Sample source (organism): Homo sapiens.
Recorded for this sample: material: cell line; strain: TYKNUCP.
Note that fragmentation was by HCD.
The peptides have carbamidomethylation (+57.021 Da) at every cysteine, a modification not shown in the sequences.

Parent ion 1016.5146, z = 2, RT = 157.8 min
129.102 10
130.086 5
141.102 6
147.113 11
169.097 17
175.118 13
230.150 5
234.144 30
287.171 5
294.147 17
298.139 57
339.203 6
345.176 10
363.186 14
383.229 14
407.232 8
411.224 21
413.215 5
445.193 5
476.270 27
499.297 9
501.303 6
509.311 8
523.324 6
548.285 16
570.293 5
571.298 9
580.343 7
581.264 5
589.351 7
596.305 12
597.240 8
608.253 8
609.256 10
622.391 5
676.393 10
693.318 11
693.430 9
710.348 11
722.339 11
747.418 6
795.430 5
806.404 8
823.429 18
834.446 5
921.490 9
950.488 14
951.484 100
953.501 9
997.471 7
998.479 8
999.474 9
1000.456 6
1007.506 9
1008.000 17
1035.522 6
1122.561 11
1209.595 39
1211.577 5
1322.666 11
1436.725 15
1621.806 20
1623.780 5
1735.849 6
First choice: PAEIGQNISSNSSASILESK
Match probability: 99%
Mods: none | Elemental formula: C84H142N24O34 | Error: +1.3 ppm | Share of listed intensity explained: 57% | Bond coverage: 17 of 19 | Species: Homo sapiens
Annotated peaks:
m/z 129.102: y1-H2O
m/z 130.086: y1-NH3
m/z 141.102: a2
m/z 147.113: y1
m/z 169.097: b2
m/z 234.144: y2
m/z 298.139: b3
m/z 345.176: y3-H2O
m/z 363.186: y3
m/z 383.229: a4
m/z 411.224: b4
m/z 413.215: IGQN internal
m/z 476.270: y4
m/z 589.351: y5
m/z 596.305: b6
m/z 676.393: y6
m/z 693.318: b7-NH3
m/z 710.348: b7
m/z 747.418: y7
m/z 795.430: a8
m/z 806.404: b8-NH3
m/z 823.429: b8
m/z 834.446: y8
m/z 921.490: y9
m/z 1007.506: parent-H2O(2+)
m/z 1008.000: parent-NH3(2+)
m/z 1035.522: y10
m/z 1122.561: y11
m/z 1209.595: y12
m/z 1322.666: y13
m/z 1436.725: y14
m/z 1621.806: y16